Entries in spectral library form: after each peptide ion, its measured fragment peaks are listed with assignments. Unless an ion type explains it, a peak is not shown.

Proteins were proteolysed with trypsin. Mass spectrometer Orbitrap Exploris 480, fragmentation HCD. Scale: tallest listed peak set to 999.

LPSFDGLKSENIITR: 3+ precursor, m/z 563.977
120.081 29 F immonium
129.113 19 R immonium
157.096 86 int(PS-CO)
167.082 25 int(PS-H2O)
175.119 79 y1
183.149 149 a2
185.092 131 int(PS)
207.113 50 int(SF-CO)
211.144 87 b2
217.081 27 int(SE)
235.108 28 int(SF)
276.166 49 y2
298.173 18 b3
320.125 25 int(FDG)
389.251 141 y3
407.156 27 int(SFDG)
447.188 85 int(PSFD)
480.778 89 y8^2+
502.331 56 y4
526.282 999 y14^3+
560.276 27 b5
565.830 170 y10^2+
589.298 51 a6
614.835 24 y11-NH3^2+
616.379 101 y5
617.296 47 b6
623.345 178 y11^2+
687.869 17 y12-H2O^2+
696.876 322 y12^2+
731.390 93 y13-H2O^2+
740.394 922 y13^2+
779.911 59 y14-H2O^2+
788.919 659 y14^2+
814.435 27 y7-H2O
832.453 322 y7
960.552 158 y8
1073.624 17 y9
1130.664 39 y10
1245.681 28 y11
Confidence: 99%

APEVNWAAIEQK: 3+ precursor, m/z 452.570
101.071 211 Q immonium
129.102 662 y1-H2O
130.084 147 y1-NH3
141.102 127 a2
147.113 287 y1
159.092 551 W immonium
169.098 110 b2
257.161 138 y2-H2O
258.146 223 y2-NH3
275.171 257 y2
386.204 356 y3-H2O
404.215 267 y3
511.246 237 b5
517.298 345 y4
588.335 999 y5
659.370 211 y6
669.335 145 a6
697.327 274 b6
Confidence: 99%

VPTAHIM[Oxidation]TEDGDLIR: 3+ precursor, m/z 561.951
102.055 358 E immonium
104.053 319 M immonium
110.071 999 H immonium
169.134 466 a2
175.119 842 y1
197.128 349 b2
528.927 500 y14^3+
658.319 325 y11^2+
688.361 598 y6
744.361 657 y13^2+
760.891 393 y14-CH4SO^2+
792.888 898 y14^2+
1065.487 266 y9
Confidence: 99%